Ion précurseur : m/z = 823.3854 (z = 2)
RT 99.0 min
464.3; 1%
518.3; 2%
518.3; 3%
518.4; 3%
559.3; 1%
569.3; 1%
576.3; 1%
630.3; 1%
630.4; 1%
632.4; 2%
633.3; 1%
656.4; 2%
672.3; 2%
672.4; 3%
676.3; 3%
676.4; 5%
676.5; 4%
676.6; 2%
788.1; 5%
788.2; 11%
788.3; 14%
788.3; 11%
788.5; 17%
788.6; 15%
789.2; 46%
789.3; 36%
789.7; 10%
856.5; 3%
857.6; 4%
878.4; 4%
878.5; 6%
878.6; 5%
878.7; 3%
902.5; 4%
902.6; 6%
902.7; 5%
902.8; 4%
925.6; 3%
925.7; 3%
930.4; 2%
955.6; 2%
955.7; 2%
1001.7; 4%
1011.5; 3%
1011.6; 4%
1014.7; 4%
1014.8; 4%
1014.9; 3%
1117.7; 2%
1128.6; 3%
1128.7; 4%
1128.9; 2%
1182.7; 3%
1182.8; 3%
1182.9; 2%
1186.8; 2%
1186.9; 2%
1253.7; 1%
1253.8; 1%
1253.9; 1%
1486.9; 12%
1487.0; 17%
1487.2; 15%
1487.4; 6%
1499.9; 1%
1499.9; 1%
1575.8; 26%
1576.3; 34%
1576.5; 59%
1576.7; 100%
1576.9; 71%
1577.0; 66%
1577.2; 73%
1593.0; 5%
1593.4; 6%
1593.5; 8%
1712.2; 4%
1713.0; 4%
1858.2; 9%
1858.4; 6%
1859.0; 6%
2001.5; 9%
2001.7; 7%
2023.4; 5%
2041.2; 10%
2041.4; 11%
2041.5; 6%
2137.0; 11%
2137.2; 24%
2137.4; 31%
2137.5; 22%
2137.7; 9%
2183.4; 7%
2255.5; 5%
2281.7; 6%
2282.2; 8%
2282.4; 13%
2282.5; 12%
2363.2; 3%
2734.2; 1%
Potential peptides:
#1 DYNAQEFFINWAK (probable, 90%)
Elemental formula: C78H104N18O22; Precursor mass error: -0.6 ppm; Share of listed intensity explained: 1%; Cleavages seen: 3 of 12; Protein match: Peptidase M13 family protein (TS59_0552, A0AAE2EJJ2); Observed mass: 1644.756 Da
Fragment annotation:
518.3	y4
925.6	y7
1182.8	y9
464.3	b4
1128.7	b9

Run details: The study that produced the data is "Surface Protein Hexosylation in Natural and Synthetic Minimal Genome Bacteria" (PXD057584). Species listed for the study: Mycoplasmoides genitalium G37 and Mycoplasma mycoides subsp. capri str. GM12. Conditions of this sample: strain: JCVI-Syn3A; material: membrane-enriched cell fraction; genotype: synthetic minimal genome; medium: SP4 medium with 3 mg/mL maltose; time: stationary phase; extract: trypsin/Lys-C digest, C18 cleanup. The peptides come from proteins digested with trypsin. What were the spectra measured on? LTQ Orbitrap Velos Pro. MS2 resolution: low (0.5 m/z tolerance).